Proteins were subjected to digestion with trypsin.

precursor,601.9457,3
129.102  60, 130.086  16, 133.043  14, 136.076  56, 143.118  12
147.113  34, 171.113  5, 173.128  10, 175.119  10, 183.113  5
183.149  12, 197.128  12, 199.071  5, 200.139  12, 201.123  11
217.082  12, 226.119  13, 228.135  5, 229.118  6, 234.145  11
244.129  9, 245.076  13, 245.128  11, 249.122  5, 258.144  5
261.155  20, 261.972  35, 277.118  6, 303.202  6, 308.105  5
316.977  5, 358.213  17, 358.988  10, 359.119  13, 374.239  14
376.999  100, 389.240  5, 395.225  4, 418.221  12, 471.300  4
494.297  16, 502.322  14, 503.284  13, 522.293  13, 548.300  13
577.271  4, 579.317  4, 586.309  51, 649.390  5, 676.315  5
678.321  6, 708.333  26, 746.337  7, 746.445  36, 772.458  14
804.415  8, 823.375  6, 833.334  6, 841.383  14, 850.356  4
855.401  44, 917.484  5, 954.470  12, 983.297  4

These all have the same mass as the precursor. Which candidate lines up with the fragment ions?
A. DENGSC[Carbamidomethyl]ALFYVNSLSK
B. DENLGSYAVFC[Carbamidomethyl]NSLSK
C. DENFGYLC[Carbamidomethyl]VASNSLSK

(B)
The counts of b and y ions that match are 5 for A, 9 for B and 5 for C.

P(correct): 99%
Fragment assignments: 129.102 [y1-H2O], 130.086 [y1-NH3], 133.043 [immonium C(cam)], 136.076 [immonium Y], 147.113 [y1], 217.082 [a2], 234.145 [y2], 245.076 [b2], 258.144 [int(LGS)], 359.119 [b3], 548.300 [y5], 708.333 [y6], 833.334 [b8-NH3], 850.356 [b8], 855.401 [y7], 954.470 [y8]